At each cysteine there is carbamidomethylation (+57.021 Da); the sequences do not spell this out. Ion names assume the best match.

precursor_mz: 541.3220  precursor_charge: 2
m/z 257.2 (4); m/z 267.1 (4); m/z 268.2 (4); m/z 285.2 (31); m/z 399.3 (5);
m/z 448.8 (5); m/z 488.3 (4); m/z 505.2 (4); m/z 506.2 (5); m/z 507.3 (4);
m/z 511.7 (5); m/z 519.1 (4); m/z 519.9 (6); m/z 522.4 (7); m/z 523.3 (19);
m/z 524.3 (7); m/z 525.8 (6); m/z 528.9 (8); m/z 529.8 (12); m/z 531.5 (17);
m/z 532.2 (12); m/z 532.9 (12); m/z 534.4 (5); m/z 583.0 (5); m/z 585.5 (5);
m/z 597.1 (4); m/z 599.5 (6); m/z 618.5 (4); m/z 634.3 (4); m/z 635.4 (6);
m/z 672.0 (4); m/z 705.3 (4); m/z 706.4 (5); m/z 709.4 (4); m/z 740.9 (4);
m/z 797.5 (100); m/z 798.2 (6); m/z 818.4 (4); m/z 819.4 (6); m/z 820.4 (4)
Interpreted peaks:
797.5  y7+
285.2  b3+
709.4  b7+
267.1  b3-H2O+
257.2  a3+
532.2  p-H2O++
Match: NAVPLTITPR
Match confidence: fairly confident
Alternatives: none found
Modifications: none
Chemical formula: C48H84N14O14
Explained intensity: 43%
Cleavages seen: 2 of 9
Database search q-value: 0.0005
Precursor neutral mass: 1080.629 Da

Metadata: The sample comes from Magallana gigas. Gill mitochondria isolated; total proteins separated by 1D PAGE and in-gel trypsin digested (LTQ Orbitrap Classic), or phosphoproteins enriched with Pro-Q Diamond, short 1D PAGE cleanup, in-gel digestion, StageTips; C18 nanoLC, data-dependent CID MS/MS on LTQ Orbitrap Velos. Protease used: trypsin. The fragment scans are low resolution (about ±0.5 m/z).